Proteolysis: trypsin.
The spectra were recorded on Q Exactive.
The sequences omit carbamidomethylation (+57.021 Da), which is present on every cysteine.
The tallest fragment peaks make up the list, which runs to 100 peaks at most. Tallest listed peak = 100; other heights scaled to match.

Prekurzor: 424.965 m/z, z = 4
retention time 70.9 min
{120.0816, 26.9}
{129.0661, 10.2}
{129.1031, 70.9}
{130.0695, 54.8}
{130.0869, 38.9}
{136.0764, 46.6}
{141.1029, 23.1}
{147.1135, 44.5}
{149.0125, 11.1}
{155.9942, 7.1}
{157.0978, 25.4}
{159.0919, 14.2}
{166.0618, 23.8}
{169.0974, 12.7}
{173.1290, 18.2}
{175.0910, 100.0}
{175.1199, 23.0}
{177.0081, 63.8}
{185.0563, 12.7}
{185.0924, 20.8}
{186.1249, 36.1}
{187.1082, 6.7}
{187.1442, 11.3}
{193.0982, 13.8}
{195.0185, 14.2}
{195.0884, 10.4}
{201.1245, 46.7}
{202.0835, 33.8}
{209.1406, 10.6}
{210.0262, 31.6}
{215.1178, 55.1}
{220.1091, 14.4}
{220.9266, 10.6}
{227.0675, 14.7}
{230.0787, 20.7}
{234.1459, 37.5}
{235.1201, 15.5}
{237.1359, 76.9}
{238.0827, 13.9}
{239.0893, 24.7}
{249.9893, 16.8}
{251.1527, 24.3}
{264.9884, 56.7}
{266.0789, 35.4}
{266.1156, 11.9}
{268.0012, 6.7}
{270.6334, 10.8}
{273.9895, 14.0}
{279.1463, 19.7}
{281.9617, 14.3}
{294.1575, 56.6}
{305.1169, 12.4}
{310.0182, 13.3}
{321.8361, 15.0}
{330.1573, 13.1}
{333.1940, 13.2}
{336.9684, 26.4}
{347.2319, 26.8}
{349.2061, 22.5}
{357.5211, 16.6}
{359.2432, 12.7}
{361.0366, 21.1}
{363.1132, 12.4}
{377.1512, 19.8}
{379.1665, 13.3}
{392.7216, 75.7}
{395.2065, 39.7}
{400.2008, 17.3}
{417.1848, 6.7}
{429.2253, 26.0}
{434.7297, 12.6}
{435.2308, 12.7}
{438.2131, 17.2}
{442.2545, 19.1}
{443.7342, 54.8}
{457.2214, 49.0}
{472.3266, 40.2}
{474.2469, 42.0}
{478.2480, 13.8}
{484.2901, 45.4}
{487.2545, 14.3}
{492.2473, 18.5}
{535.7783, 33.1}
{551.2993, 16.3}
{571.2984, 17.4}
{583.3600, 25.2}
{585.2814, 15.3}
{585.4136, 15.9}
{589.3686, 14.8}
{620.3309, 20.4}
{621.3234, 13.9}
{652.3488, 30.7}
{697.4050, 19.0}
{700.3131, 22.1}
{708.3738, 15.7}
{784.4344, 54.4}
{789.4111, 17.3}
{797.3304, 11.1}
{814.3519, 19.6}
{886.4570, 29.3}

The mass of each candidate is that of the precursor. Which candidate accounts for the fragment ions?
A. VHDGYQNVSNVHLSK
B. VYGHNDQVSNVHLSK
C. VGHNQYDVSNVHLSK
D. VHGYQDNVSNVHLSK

Best fit: D
The b and y ion matches total 13 for A, 12 for B, 13 for C and 16 for D.

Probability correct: 99%
Fragment matches: 237.1359 -> b2 | 392.7216 -> y7++ | 129.1031 -> y1-H2O | 294.1575 -> b3 | 784.4344 -> y7 | 457.2214 -> b4 | 136.0764 -> imm Y | 484.2901 -> y4 | 147.1135 -> y1 | 130.0869 -> y1-NH3 | 234.1459 -> y2 | 347.2319 -> y3 | 429.2253 -> a4 | 583.3600 -> y5 | 349.2061 -> y6++ | 700.3131 -> b6 | 814.3519 -> b7 | 442.2545 -> y8++ | 697.4050 -> y6 | 400.2008 -> y14++++ | 438.2131 -> internal SNVH | 585.2814 -> b5 | 220.1091 -> b4-H2O++ | 797.3304 -> b7-NH3 | 209.1406 -> a2